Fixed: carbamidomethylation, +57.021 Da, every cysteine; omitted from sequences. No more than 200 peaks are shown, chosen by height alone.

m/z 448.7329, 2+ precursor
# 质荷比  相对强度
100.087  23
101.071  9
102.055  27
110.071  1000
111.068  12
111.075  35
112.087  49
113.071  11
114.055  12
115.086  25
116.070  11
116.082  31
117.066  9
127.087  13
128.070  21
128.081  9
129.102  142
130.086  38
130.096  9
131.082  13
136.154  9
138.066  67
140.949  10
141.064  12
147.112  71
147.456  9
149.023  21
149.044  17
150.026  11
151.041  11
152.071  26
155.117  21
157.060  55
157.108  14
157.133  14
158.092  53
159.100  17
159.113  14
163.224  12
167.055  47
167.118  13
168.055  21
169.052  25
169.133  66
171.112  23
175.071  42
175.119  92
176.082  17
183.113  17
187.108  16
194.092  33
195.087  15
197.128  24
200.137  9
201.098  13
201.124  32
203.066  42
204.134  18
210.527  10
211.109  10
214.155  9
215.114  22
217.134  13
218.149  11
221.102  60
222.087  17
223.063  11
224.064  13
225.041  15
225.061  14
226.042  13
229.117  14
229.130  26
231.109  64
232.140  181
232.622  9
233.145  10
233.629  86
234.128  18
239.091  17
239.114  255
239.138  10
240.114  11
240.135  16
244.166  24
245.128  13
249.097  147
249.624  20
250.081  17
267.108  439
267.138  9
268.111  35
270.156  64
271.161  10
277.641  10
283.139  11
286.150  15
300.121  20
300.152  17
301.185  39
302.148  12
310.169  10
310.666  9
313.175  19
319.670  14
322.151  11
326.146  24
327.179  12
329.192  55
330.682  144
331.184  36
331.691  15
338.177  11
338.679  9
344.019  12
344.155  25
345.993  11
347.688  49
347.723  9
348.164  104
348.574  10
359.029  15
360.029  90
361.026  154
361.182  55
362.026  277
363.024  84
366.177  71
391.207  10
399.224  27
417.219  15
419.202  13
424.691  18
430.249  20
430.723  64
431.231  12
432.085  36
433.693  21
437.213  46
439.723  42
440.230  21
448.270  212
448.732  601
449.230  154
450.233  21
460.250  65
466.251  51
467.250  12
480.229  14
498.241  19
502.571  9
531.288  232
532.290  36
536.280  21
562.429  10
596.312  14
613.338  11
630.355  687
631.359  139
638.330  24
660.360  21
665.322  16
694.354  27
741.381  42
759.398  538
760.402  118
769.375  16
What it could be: {"HEVAVEGR": "confident"}
PTMs: none; Molecular formula: C37H61N13O13; Share of listed intensity explained: 60%; Bond coverage: 7 of 7; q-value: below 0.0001; Source protein: Homogentisate 1,2-dioxygenase C-terminal domain-containing protein (AXG93_4762s1000, A0A176W1F0); Location: 54-61; Precursor neutral mass: 895.451 Da
Ion assignments: 102.055 imm E; 110.071 imm H; 111.075 imm H+i; 112.087 imm R-NH3; 157.108 y1-H2O; 158.092 y1-NH3; 171.112 internal VA; 175.119 y1; 201.124 internal EV-CO; 211.109 internal EV-H2O; 215.114 y2-NH3; 229.117 internal EV; 232.140 y2; 233.145 y2+i; 239.114 a2; 240.114 a2+i; 249.097 b2-H2O; 267.108 b2; 268.111 b2+i; 300.152 internal EVA; 344.155 y3-NH3; 348.164 b3-H2O; 361.182 y3; 366.177 b3; 399.224 internal EVAV; 419.202 b4-H2O; 437.213 b4; 439.723 precursor-H2O^2; 448.732 precursor^2; 449.230 precursor^2+i; 460.250 y4; 531.288 y5; 532.290 y5+i; 536.280 b5; 630.355 y6; 631.359 y6+i; 665.322 b6; 741.381 y7-H2O; 759.398 y7; 760.402 y7+i

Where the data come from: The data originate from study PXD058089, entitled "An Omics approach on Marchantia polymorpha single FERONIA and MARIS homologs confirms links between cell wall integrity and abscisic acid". The origin of the sample is Marchantia polymorpha. Sample details: run type: fraction series; material: thallus with rhizoids; pooled conditions: Tak-1, Tak-2, Mpfer-1, Mpmri-1; extract: strong cation exchange fractionation; fraction: SCX fraction 8. Cleavage enzyme: trypsin. The peptide ions were fragmented by HCD; the mass spectrometer was Q Exactive Plus.